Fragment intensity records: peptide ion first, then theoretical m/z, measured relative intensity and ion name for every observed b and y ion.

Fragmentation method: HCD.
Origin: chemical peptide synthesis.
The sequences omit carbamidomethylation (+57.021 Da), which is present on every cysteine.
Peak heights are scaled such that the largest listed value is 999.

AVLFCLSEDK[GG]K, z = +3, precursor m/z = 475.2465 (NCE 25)
147.1128 350 y1
171.1128 899 b2
195.1290 40 y2²⁺
284.1969 130 b3
360.6798 40 y5²⁺
389.2507 250 y2
417.2218 20 y6²⁺
431.2653 60 b4
497.2371 490 y7²⁺
504.2776 190 y3
570.7713 649 y8²⁺
591.2960 150 b5
627.3134 999 y9²⁺
633.3203 300 y4
639.3134 450 b10²⁺
676.8476 50 y10²⁺
704.3800 40 b6
720.3522 859 y5
833.4363 490 y6
993.4670 509 y7
1140.5354 50 y8

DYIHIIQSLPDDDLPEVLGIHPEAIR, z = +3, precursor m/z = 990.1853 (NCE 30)
175.1190 240 y1
359.2401 70 y3
361.7008 100 y6²⁺
446.7536 110 y8²⁺
503.2956 60 y9²⁺
529.2405 799 b4
585.3355 869 y5
642.3246 649 b5
665.8775 629 y12²⁺
722.3944 729 y6
755.4086 480 b6
835.4785 70 y7
883.4672 380 b7
892.4999 999 y8
943.4863 260 y17²⁺
970.4993 220 b8
982.4860 70 b17²⁺
1005.5840 569 y9
1083.5834 270 b9
1104.6523 210 y10
1107.5737 60 y20²⁺
1164.1157 80 y21²⁺
1233.6949 80 y11
1330.7478 869 y12
1638.8010 190 b14

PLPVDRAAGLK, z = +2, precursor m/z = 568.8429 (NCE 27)
147.1128 40 y1
211.1441 200 b2
317.2183 10 y3
463.7745 999 y9²⁺
520.3166 90 y10²⁺
522.2922 10 b5
615.3937 30 y6
730.4206 20 y7
829.4890 20 y8
926.5418 579 y9
990.5731 30 b10
1039.6259 10 y10

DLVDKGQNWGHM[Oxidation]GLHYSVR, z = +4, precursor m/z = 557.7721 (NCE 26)
175.1190 10 y1
229.1183 210 b2
328.1867 30 b3
331.1745 20 y5²⁺
361.2194 10 y3
372.5187 10 y9³⁺
453.5523 30 y11³⁺
489.7449 30 y8²⁺
491.5666 20 y12³⁺
524.2827 50 y4
553.2599 130 y14³⁺
558.2744 999 y9²⁺
568.9352 30 b15³⁺
586.7851 180 y10²⁺
595.9583 90 y15³⁺
634.3005 370 y16³⁺
667.3234 989 y17³⁺
679.8248 50 y11²⁺
736.8463 40 y12²⁺
756.3887 20 b7
784.3698 10 b14²⁺
829.3862 70 y14²⁺
870.4316 40 b8
978.4825 10 y8

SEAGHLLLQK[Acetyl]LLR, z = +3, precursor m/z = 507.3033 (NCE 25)
175.1190 80 y1
217.0819 260 b2
286.2000 40 y4²⁺
288.1190 20 b3
288.2030 110 y2
298.1454 20 b6²⁺
350.2292 90 y5²⁺
354.6874 50 b7²⁺
401.2871 210 y3
406.7713 90 y6²⁺
411.2294 40 b8²⁺
475.2587 30 b9²⁺
482.1994 20 b5
560.3115 140 b10²⁺
571.3926 340 y4
588.3848 70 y9²⁺
595.2834 60 b6
616.8955 90 y10²⁺
652.4141 999 y11²⁺
699.4512 270 y5
708.3675 200 b7
716.9354 80 y12²⁺
812.5353 120 y6
821.4516 140 b8
925.6193 70 y7
949.5101 50 b9
1038.7034 30 y8
1119.6157 20 b10

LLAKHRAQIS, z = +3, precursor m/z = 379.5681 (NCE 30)
106.0499 390 y1
110.0706 70 imm(H)
219.1339 60 y2
227.1754 250 b2
298.2125 30 b3
356.1985 160 y6²⁺
395.7560 70 b7²⁺
420.2459 190 y7²⁺
455.7645 400 y8²⁺
459.7852 999 b8²⁺
512.3065 410 y9²⁺
516.3273 50 b9²⁺
574.3307 110 y5
711.3896 480 y6
839.4846 70 y7
910.5217 30 y8
918.5632 80 b8

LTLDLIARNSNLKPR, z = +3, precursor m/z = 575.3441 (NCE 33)
175.1190 40 y1
215.1390 210 b2
272.1717 50 y2
400.2667 20 y3
443.2500 50 b4
492.7885 30 y8²⁺
513.3508 20 y4
528.3071 150 y9²⁺
556.3341 10 b5
584.8491 250 y10²⁺
627.3937 10 y5
641.3911 480 y11²⁺
698.9046 689 y12²⁺
714.4257 10 y6
740.4553 10 b7
755.4467 999 y13²⁺
805.9705 549 y14²⁺
828.4686 20 y7

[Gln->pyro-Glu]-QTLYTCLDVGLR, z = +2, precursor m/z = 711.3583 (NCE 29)
175.1190 140 y1
288.2030 50 y2
326.1711 70 b3
345.2245 380 y3
416.7209 50 y7²⁺
444.2929 260 y4
467.2448 60 y8²⁺
489.2344 180 b4
548.7764 90 y9²⁺
559.3198 380 y5
590.2820 230 b5
672.4039 320 y6
750.3127 20 b6
832.4346 659 y7
933.4822 999 y8
1096.5455 130 y9

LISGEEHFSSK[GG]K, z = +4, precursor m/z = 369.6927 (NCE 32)
147.1128 529 y1
227.1754 190 b2
369.1806 100 y8³⁺
389.2507 270 y2
424.2247 659 y6²⁺
476.2827 330 y3
488.7460 210 y7²⁺
544.2563 320 b10²⁺
553.2673 709 y8²⁺
563.3148 949 y4
581.7780 749 y9²⁺
625.2940 460 y10²⁺
710.3832 999 y5
847.4421 310 y6
976.4847 80 y7

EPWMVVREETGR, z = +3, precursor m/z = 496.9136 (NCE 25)
333.1881 40 y3
374.1908 220 y6²⁺
423.7250 689 y7²⁺
462.2307 20 y4
473.2592 999 y8²⁺
538.7795 799 y9²⁺
591.2733 30 y5
631.8192 839 y10²⁺
680.3455 10 y11²⁺

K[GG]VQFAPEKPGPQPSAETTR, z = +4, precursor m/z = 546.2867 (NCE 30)
175.1190 30 y1
235.6397 40 b3²⁺
276.1666 10 y2
309.1739 50 b4²⁺
342.2136 90 b2
344.6925 50 b5²⁺
377.2143 80 y3
381.1931 380 y7²⁺
470.2722 330 b3
493.7487 10 y9²⁺
498.9231 220 y14³⁺
506.2569 110 y4
570.7858 190 y11²⁺
577.2940 240 y5
598.8248 50 b10²⁺
617.3406 639 b4
634.8333 160 y12²⁺
647.3339 10 y18³⁺
664.3260 210 y6
688.3777 240 b5
699.3546 70 y13²⁺
711.3804 70 b12²⁺
747.8810 999 y14²⁺
761.3788 729 y7
783.3995 60 y15²⁺
856.9338 40 y16²⁺
914.4730 10 b7
986.4902 20 y9
1043.5116 20 y10
1140.5643 200 y11

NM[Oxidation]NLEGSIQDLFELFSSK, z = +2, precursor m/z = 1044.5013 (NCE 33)
147.1128 160 y1
234.1448 150 y2
262.0856 999 b2
321.1768 360 y3
376.1285 699 b3
468.2453 420 y4
489.2126 410 b4
581.3293 460 y5
618.2552 120 b5
710.3719 350 y6
857.4404 290 y7
970.5244 240 y8
1085.5514 220 y9
1213.6100 290 y10
1326.6940 130 y11
1413.7261 50 y12
1470.7474 340 y13
1599.7900 170 y14

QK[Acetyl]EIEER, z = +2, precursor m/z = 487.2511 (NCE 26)
175.1190 150 y1
299.1714 110 b2
304.1616 450 y2
423.2218 60 y6²⁺
428.2140 40 b3
433.2041 649 y3
541.2980 10 b4
546.2882 509 y4
670.3406 20 b5
675.3308 999 y5
799.3832 10 b6
845.4363 80 y6